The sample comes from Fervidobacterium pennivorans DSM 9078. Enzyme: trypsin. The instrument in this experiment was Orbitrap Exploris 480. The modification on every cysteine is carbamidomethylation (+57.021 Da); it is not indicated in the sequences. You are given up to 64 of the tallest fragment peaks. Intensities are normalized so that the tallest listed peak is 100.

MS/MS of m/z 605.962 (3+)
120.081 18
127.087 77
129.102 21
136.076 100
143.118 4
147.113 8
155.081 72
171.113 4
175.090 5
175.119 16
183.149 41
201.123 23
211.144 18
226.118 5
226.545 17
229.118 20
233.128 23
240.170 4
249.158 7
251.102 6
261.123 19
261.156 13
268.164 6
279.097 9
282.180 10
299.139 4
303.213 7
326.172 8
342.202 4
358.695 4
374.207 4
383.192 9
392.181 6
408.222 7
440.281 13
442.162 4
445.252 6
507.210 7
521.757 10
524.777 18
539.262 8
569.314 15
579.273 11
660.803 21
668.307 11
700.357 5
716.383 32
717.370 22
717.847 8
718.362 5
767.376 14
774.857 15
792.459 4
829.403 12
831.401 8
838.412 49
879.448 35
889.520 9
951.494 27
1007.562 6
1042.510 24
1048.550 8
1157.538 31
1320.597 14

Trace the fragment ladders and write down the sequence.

The precursor at m/z 605.962, charge 3+, has a neutral mass of 1814.864 Da.

y ladder, starting at 19.018 for water plus a proton, read from the C-terminus:
y1 175.119: +156.101 = R
y2 303.213: +128.094 = K
y4 569.314: +266.101 = a gap that may be E + H (this step gives no order)
y5 716.383: +147.069 = F
y6 879.448: +163.065 = Y
y7 1042.510: +163.062 = Y
y8 1157.538: +115.028 = D
y9 1320.597: +163.059 = Y
The last y ion falls 495.27 short of MH+, which corresponds to residues not identified by this step

b series from the N-terminal end, starting value H+ (1.007):
b2 155.081: +154.074 = a gap that may be G + P (this step gives no order)
b3 268.164: +113.083 = L/I
b4 383.192: +115.028 = D

Joining the ladders at b 383.192 and y 1320.597: 113.09 = L/I

Partial sequence: [gap 154.074]LDLYDYYF[gap 266.101]KR. Each L may be isoleucine.

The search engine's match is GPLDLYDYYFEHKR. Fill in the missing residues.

GP weighs 154.074, for the gap of 154.074.
EH weighs 266.102, for the gap of 266.101.
Total: 1814.863 Da calculated, 1814.864 Da from the precursor.

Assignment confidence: very high
Matched peaks: 120.081: imm F, 127.087: a2, 136.076: imm Y, 155.081: b2, 175.119: y1, 183.149: PL-CO internal, 201.123: LD-CO internal, 211.144: PL internal, 229.118: LD internal, 240.170: a3, 251.102: YD-CO internal, 268.164: b3, 279.097: YD internal, 303.213: y2, 326.172: PLD internal, 342.202: LDL internal, 358.695: y5++, 383.192: b4, 392.181: DLY internal, 442.162: YDY internal, 507.210: DLYD internal, 521.757: y7++, 569.314: y4, 579.273: y8++, 660.803: y9++, 716.383: y5, 774.857: y11++, 831.401: y12++, 879.448: y6, 1042.510: y7, 1157.538: y8, 1320.597: y9